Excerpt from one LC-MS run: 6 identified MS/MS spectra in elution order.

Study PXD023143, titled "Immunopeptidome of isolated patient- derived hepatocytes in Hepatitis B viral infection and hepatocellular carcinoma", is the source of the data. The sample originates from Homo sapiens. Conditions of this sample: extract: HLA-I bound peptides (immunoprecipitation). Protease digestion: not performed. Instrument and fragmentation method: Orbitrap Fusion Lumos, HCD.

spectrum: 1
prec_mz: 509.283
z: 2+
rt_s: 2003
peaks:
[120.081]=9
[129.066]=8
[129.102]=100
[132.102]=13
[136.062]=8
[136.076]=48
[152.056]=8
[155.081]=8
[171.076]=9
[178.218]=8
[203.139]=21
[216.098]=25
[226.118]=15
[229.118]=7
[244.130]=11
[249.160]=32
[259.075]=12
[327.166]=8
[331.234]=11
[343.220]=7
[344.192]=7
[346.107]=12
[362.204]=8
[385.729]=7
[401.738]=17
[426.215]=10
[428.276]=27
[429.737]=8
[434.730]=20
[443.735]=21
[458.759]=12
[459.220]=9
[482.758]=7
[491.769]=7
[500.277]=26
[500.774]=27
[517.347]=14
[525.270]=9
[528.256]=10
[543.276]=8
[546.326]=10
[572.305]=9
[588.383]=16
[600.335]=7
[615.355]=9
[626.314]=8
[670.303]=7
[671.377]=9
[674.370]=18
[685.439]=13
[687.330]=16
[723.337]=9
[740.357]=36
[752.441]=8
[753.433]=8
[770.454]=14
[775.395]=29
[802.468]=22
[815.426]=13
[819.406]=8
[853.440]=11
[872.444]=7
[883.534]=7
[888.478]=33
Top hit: TNKDLDKAL
Reliability: confident, 99%
Other candidates: none close
Modified residues: none; Cleavages seen: 8 of 8
Identified fragments: prec-NH3++ at 500.774, prec-H2O++ at 500.277, b(2) at 216.098, y(7) at 802.468, y(2) at 203.139, b(8)++ at 443.735, b(8)-H2O++ at 434.730, y(6) at 674.370, y(7)++ at 401.738, b(6) at 687.330, b(7) at 815.426, y(1) at 132.102, y(8)++ at 458.759, y(3) at 331.234, b(4) at 459.220, b(5) at 572.305, b(3)-NH3 at 327.166, b(3) at 344.192, b(6)-NH3 at 670.303

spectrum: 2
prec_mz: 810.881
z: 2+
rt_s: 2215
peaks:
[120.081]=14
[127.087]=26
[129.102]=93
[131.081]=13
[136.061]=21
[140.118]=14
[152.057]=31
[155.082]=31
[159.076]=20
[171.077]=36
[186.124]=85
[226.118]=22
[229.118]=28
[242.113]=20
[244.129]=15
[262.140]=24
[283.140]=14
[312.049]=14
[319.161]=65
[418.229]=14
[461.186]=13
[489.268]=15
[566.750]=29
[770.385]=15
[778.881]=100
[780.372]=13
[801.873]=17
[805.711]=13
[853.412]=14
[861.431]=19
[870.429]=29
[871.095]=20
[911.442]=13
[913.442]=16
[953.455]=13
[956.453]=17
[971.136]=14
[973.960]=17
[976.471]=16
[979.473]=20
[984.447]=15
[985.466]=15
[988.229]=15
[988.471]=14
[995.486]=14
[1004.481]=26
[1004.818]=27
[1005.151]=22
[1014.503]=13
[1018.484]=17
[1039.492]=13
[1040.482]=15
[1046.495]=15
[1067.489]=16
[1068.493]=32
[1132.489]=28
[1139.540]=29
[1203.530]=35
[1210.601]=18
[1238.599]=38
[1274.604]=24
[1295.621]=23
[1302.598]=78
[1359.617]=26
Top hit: VEGAREVEM[+15.9949]DAVGKD
Reliability: fairly confident, 90%
Other candidates: none close
Modified residues: oxidation on M9; Cleavages seen: 6 of 14
Identified fragments: prec-CH4SO++ at 778.881, b(12) at 1302.598, y(3) at 319.161, b(12)-CH4SO at 1238.599, b(11) at 1203.530, b(10)-CH4SO at 1068.493, b(8) at 870.429, b(10)++ at 566.750, b(2) at 229.118, b(10) at 1132.489, b(13) at 1359.617, y(2) at 262.140, a(12) at 1274.604, b(13)-CH4SO at 1295.621, prec-H2O++ at 801.873, y(5) at 489.268, y(2)-H2O at 244.129, y(4) at 418.229

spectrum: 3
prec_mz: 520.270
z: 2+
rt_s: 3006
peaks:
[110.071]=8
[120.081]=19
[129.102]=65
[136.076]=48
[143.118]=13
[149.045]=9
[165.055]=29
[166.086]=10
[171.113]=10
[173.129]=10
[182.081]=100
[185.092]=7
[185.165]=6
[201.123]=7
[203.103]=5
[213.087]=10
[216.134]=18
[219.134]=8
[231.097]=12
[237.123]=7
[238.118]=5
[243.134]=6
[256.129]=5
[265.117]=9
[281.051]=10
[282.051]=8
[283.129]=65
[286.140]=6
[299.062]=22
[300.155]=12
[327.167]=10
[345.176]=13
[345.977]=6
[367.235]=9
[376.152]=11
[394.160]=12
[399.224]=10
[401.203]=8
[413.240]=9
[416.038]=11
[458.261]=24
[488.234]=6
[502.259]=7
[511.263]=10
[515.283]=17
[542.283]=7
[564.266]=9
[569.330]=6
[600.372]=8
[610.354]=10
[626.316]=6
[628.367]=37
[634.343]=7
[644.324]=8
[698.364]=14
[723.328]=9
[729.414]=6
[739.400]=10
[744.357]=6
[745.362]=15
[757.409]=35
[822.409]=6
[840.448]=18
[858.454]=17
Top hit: SKELGIETY
Reliability: confident, 99%
Other candidates: none close
Modified residues: none; Cleavages seen: 7 of 8
Identified fragments: y(1) at 182.081, y(2) at 283.129, immonium Y at 136.076, b(6) at 628.367, b(7) at 757.409, b(4) at 458.261, b(2) at 216.134, b(8)-H2O at 840.448, b(8) at 858.454, b(5) at 515.283, b(3) at 345.176, internal LG-CO at 143.118, internal ET at 231.097, y(3)-H2O at 394.160, internal ELG at 300.155, prec-H2O++ at 511.263, b(6)-H2O at 610.354, internal ET-H2O at 213.087, b(7)-H2O at 739.400, internal LG at 171.113, b(3)-H2O at 327.167, y(5)-H2O at 564.266, y(2)-H2O at 265.117, internal ELGI at 413.240, internal GIET at 401.203, a(6) at 600.372, a(7) at 729.414, internal EL at 243.134, internal ET-CO at 203.103

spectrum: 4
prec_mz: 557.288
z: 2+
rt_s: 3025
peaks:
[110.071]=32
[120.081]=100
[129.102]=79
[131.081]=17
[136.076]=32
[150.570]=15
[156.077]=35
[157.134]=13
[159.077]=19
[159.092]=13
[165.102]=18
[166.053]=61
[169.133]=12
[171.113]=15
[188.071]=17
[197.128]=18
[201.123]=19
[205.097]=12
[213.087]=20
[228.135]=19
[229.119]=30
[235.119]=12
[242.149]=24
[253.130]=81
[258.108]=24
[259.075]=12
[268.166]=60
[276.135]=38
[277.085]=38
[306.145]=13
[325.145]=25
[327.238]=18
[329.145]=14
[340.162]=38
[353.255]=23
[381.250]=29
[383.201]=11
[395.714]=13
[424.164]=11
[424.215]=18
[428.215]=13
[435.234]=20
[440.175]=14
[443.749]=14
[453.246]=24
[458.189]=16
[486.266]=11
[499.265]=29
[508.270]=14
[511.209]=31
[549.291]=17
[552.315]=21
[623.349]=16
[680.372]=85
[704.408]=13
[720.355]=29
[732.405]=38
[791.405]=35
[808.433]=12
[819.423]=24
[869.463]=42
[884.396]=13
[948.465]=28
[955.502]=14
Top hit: SAFQGAVISPH
Reliability: confident, 99%
Other candidates: none close
Modified residues: none; Cleavages seen: 9 of 10
Identified fragments: immonium F at 120.081, y(7) at 680.372, y(2) at 253.130, y(3) at 340.162, y(8)-NH3 at 791.405, y(1) at 156.077, immonium H at 110.071, y(4) at 453.246, y(5) at 552.315, y(4)-H2O at 435.234, b(2) at 159.077, internal GAV at 228.135, a(2) at 131.081, y(6) at 623.349, y(9) at 955.502, b(3) at 306.145, y(8)-H2O++ at 395.714, y(2)-H2O at 235.119, y(8) at 808.433

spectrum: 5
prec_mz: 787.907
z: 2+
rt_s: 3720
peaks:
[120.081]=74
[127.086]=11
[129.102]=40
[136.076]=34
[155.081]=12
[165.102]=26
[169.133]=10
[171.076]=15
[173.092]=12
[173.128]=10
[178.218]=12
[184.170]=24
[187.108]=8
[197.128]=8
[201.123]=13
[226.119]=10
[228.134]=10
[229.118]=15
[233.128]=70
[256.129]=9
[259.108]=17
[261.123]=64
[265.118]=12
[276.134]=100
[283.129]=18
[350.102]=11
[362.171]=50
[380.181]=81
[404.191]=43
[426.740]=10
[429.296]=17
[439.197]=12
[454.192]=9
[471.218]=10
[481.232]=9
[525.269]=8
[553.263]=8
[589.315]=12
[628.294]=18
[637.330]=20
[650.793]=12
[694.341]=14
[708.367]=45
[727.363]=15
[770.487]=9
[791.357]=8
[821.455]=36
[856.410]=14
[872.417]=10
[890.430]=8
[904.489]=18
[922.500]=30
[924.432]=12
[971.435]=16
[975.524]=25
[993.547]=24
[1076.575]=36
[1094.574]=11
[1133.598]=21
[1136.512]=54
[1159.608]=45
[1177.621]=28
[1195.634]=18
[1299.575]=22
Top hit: IDAVTHALTATTPYT
Reliability: confident, 99%
Other candidates: none close
Modified residues: none; Cleavages seen: 8 of 14
Identified fragments: y(3) at 380.181, y(3)-H2O at 362.171, b(7) at 708.367, b(8) at 821.455, b(11)-H2O at 1076.575, immonium Y at 136.076, b(9) at 922.500, b(12)-H2O at 1177.621, b(10)-H2O at 975.524, b(6) at 637.330, b(9)-H2O at 904.489, b(12) at 1195.634, y(2) at 283.129, b(2) at 229.118, a(2) at 201.123, b(12)-H2O++ at 589.315, y(2)-H2O at 265.118, b(11) at 1094.574, y(4) at 481.232
Probably mixed in: FQYPDTEGKVEDF/2 at m/z 787.86, with b(2) at 276.134, b(3) at 439.197, y(6) at 694.341, y(8) at 924.432, y(10) at 1136.512, y(11) at 1299.575

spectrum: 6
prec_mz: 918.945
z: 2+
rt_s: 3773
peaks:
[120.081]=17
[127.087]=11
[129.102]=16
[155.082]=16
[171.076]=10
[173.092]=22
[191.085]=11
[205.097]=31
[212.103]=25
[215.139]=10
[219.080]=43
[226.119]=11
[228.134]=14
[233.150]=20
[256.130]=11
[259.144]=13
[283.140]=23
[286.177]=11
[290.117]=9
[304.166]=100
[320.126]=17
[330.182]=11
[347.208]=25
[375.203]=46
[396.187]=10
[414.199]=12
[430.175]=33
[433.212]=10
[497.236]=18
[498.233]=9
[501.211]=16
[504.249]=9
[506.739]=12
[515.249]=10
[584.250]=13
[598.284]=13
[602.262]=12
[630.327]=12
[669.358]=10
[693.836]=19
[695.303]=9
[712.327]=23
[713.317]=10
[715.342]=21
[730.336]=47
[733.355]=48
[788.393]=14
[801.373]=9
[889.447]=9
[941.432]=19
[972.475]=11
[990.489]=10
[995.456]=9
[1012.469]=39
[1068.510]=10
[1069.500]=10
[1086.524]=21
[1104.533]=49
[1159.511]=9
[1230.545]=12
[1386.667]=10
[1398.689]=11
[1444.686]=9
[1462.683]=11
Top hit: FGVAPGTSATTNPNAM[+15.9949]ATI
Reliability: confident, 99%
Other candidates: none close
Modified residues: oxidation on M16; Cleavages seen: 10 of 18
Identified fragments: b(3) at 304.166, b(12) at 1104.533, y(7) at 733.355, b(4) at 375.203, internal AM[+15.9949] at 219.080, internal PNAM[+15.9949] at 430.175, b(2) at 205.097, internal NP at 212.103, a(4) at 347.208, internal PNA at 283.140, internal AT at 173.092, y(7)-H2O at 715.342, b(12)-H2O at 1086.524, y(2) at 233.150, immonium F at 120.081, internal M[+15.9949]AT at 320.126, internal PG at 155.082, internal PNAM[+15.9949]A at 501.211, internal GVA at 228.134, b(9) at 788.393, b(7) at 630.327, internal PNAM[+15.9949]AT at 602.262, internal TTNP at 414.199, b(11)-H2O at 972.475, y(3)-H2O at 286.177, y(15)-CH4SO at 1398.689, internal PG-CO at 127.087, internal PGT at 256.130, internal AM[+15.9949]-CO at 191.085, y(15) at 1462.683, internal APG at 226.119, y(7)-CH4SO at 669.358, internal PGTSAT at 515.249, y(2)-H2O at 215.139, y(4)-H2O at 433.212, b(11) at 990.489, b(15) at 1386.667, y(5)-H2O at 504.249, b(10) at 889.447, internal AM[+15.9949]A at 290.117, y(15)-H2O at 1444.686